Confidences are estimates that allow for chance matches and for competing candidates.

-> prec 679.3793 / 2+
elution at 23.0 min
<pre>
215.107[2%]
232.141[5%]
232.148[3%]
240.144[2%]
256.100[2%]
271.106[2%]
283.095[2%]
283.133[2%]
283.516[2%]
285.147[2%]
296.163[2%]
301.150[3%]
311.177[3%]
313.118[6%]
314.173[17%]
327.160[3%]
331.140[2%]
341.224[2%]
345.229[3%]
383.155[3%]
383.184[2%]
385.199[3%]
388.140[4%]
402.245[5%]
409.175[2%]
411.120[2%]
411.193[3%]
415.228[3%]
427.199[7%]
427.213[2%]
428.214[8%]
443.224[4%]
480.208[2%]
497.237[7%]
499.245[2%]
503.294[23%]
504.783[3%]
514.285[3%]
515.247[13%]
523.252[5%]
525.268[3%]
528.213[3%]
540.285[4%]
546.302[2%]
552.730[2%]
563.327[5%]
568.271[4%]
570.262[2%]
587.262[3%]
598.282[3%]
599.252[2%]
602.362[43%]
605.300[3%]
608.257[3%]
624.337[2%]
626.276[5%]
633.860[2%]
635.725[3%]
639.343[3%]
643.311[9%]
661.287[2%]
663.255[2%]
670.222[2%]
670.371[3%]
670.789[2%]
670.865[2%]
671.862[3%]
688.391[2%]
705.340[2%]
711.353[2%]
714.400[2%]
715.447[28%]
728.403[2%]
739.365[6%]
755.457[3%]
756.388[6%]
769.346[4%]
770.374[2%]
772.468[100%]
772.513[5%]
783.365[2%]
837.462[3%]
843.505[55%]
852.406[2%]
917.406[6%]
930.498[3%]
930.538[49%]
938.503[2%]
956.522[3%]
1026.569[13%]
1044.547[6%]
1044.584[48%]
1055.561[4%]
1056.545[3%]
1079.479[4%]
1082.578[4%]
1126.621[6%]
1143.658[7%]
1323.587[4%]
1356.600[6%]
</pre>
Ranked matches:
#1 DVVNSAGIVTGIGR (prob. 0.99)
Molecular formula: C57H100N18O20
Monoisotopic mass: 1356.7361 Da
Mass error: +5.8 ppm
Observed mass: 1356.744 Da
Peaks accounted for:
232.141	y2
345.229	y3
402.245	y4
503.294	y5
602.362	y6
715.447	y7
772.468	y8
843.505	y9
930.538	y10
1044.584	y11
1143.658	y12
314.173	b3
428.214	b4
515.247	b5
643.311	b7
756.388	b8
1126.621	b12
1026.569	y11-H2O
514.285	y11-NH3^2
563.327	y12-H2O^2
296.163	b3-H2O
411.193	b4-NH3
497.237	b5-H2O
568.271	b6-H2O
626.276	b7-NH3
739.365	b8-NH3
938.503	b10-H2O
670.371	precursor-H2O^2
670.865	precursor-NH3^2
301.150	internal-VNS

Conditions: Proteolysis: trypsin. Mass spectrometer used: timsTOF Pro.